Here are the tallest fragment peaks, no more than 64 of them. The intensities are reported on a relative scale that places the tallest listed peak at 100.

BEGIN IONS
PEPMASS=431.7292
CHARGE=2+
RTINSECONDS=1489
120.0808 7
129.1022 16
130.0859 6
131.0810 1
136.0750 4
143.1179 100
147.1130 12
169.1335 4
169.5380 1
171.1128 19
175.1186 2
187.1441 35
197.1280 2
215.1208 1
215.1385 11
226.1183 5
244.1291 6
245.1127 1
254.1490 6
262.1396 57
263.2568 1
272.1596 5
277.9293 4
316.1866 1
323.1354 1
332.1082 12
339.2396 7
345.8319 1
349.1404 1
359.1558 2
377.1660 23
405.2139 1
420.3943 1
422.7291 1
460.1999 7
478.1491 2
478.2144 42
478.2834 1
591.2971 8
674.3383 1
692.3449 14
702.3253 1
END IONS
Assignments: 143.1179: a2; 262.1396: y2; 478.2144: y4; 187.1441: int. IT-28; 377.1660: y3; 171.1128: b2; 129.1022: y1-18; 692.3449: y6; 332.1082: int. TN(deam)D; 147.1130: y1; 215.1385: int. IT; 591.2971: y5; 460.1999: y4-18; 130.0859: y1-17; 244.1291: y2-18; 254.1490: b3-18; 272.1596: b3; 359.1558: y3-18; 197.1280: int. IT-18; 316.1866: int. TIT; 674.3383: y6-18; 245.1127: y2-17
Call: GITITN(deam)DK, confident, 99%
Mods: deamidation on N6 | Intensity explained: 89% | Cleavages seen: 6 of 7 | Neutral mass: 861.444 Da | Residues the ladder does not order: G1-I2

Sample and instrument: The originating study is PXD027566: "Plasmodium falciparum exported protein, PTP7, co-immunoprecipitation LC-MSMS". The sample is from Plasmodium falciparum 3D7. Recorded for this sample: material: infected red blood cells, mid-trophozoite stage; genotype: PTP7-GFP endogenous tag; treatment: GFP-Trap pull-down of PTP7-GFP; time: mid-trophozoite stage; medium: RPMI 1640 with human serum and AlbuMAX II, human red blood cells; extract: co-immunoprecipitation eluate (GFP-Trap). Proteins were cut into peptides with trypsin. These spectra were measured on Q Exactive HF.